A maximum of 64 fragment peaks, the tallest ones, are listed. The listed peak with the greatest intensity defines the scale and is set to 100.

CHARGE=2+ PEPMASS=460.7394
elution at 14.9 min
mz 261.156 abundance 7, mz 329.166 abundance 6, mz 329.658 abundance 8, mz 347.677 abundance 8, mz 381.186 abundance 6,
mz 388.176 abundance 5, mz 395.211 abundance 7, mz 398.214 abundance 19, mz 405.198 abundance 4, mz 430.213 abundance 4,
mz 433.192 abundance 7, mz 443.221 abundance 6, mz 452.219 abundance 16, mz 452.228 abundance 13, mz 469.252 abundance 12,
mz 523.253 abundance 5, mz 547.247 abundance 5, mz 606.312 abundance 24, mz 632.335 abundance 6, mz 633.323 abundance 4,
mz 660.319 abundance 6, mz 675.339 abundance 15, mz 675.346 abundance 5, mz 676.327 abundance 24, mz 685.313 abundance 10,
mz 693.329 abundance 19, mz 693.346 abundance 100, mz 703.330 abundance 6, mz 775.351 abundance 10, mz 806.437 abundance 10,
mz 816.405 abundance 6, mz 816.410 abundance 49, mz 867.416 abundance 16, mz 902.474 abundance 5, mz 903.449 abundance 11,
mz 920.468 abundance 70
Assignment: NISHAHNK
Estimated probability: 0.99
Modifications: none | Calculated monoisotopic mass: 919.4624 Da | Error: +2.0 ppm | Matched intensity: 60% | Bond coverage: 6 of 7 | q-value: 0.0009 | Specificity: one end was not made by the enzyme | Order not fixed by the main ion series: N7-K8
Annotated peaks:
y2 261.156
y3-17 381.186
y7-17^2 395.211
y3 398.214
int. SHAH 433.192
b4 452.228
y4 469.252
b5 523.253
y5 606.312
b6 660.319
y6-18 675.339
y6-17 676.327
y6 693.346
y7 806.437
prec 920.468

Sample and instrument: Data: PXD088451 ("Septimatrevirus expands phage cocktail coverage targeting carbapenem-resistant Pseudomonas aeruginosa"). Proteins were subjected to digestion with trypsin. MS used: timsTOF HT.